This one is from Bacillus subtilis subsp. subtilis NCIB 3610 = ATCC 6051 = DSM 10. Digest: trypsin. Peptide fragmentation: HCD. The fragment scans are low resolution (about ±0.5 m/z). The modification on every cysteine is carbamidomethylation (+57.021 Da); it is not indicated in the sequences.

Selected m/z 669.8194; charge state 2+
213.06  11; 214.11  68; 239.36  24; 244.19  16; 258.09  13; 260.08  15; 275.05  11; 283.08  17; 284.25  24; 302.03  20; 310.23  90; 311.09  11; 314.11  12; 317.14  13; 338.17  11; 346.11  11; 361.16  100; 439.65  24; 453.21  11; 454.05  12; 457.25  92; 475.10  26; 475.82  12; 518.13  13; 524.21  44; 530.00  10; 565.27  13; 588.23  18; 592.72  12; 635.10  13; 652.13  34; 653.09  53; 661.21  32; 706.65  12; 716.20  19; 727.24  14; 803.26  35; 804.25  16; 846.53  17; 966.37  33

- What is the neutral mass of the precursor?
  1337.624 Da = 2 × (m/z − 1.00728).

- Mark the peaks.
  475.10 (y_4), 588.23 (y_5 +L), 716.20 (y_6 +Q), 803.26 (y_7 +S), 966.37 (y_8 +Y), 302.03 (b_3 +ATE), 518.13 (b_5-H2O), 804.25 (y_7 13C)

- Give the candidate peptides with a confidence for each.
  ATEAYSQLGQDR
Estimated probability: 0.99

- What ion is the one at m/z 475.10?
  Assignment for m/z 475.10: y_4, i.e. the last 4 residues (GQDR), charge 1+.

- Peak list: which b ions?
  b3.

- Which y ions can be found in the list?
  y4, y5, y6, y7 and y8.

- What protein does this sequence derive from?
  Phage-like element PBSX protein XepA (xepA, P39797), residues 50 to 61.